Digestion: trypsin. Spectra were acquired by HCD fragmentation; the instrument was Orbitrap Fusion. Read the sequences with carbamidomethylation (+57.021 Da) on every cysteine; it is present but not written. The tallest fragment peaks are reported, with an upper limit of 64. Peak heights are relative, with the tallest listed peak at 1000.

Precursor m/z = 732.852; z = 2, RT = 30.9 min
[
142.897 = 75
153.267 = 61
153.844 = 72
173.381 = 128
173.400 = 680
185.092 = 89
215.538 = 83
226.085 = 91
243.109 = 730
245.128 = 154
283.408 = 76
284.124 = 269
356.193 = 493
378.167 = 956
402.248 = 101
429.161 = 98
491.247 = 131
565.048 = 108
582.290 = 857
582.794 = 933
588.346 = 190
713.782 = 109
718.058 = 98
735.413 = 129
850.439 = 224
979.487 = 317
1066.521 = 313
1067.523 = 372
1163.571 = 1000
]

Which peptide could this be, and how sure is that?
1. DSVPSEDFSVVQR [99%]

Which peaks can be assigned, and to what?
284.12 -> b(3)-H2O, 402.25 -> y(3), 429.16 -> internal PSED, 582.29 -> y(10)++, 582.79 -> y(10)++ 13C, 588.35 -> y(5), 735.41 -> y(6), 850.44 -> y(7), 979.49 -> y(8), 1066.52 -> y(9), 1067.52 -> y(9) 13C, 1163.57 -> y(10)

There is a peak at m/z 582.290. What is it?
The peak at m/z 582.290 is assigned to y(10)++, which represents the last 10 residues (PSEDFSVVQR), charge 2+.

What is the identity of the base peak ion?
Ion y(10) is the peak at m/z 1163.571: the last 10 residues (PSEDFSVVQR), charge 1+.

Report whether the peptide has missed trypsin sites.
No.

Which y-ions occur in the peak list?
y3, y5, y6, y7, y8, y9 and y10.